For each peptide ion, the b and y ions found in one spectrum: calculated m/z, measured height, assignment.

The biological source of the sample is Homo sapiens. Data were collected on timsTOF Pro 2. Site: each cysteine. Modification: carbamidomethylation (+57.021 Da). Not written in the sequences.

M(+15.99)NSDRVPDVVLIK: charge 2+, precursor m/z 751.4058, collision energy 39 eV
260.1969 100 y2
472.3493 59 y4
931.3938 47 b8
1030.4623 49 b9
1242.6147 66 b11

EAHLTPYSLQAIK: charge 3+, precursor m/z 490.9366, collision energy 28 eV
331.2340 41 y3
338.1459 35 b3
450.2165 42 b8++
451.2299 15 b4
459.2926 22 y4
460.2660 66 y8++
506.7585 33 b9++
552.2776 100 b5
572.3766 32 y5
606.3064 25 b11++
649.3304 36 b6
659.4086 99 y6
812.3937 54 b7
822.4720 23 y7
899.4258 19 b8
1012.5098 9 b9

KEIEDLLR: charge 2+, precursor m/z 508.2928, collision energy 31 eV
371.2289 27 b3
401.2871 32 y3
500.2715 41 b4
516.3140 26 y4
615.2985 33 b5
645.3566 67 y5
728.3825 33 b6
758.4407 85 y6
887.4833 100 y7